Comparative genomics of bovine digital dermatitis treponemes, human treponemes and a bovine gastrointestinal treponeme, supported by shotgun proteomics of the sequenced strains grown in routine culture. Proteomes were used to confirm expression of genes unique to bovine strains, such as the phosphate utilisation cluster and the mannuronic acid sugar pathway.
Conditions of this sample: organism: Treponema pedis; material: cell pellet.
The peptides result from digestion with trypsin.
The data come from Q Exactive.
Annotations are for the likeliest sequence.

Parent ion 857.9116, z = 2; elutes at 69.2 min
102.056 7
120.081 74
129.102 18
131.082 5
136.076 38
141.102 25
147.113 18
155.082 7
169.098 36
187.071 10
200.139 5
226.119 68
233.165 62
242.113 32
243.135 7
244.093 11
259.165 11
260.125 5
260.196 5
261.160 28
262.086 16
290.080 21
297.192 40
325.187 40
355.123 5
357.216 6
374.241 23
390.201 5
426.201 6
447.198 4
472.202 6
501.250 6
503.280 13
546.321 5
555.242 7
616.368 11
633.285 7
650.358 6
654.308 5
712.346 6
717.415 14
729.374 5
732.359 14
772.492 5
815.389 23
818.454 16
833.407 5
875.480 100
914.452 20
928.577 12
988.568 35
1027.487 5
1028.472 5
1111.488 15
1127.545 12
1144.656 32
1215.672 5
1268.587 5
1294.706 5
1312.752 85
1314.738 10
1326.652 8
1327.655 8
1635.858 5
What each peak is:
y5	650.358
y8 +DFD	1027.487
y11 +SLV	1326.652
b2 +C[+57.0215]E	290.080
a2	262.086
E immonium	102.056
F immonium	120.081
y11 isotope	1327.655
First choice: C[+57.0215]EVSLVDFDLFNTR [toss-up]
Likely interfering peptide: FLEGGEVTVSATAPAGVIGTTLENLK, charge 3, m/z 858.80; its peaks: y1 147.113, y2 260.196, b2 261.160, y3 374.241, b3 390.201, y4 503.280, y5 616.368, b6 633.285, y6 717.415, b7 732.359, b8 833.407, y8 875.480, y9 988.568, y11 1144.656, y13 1312.752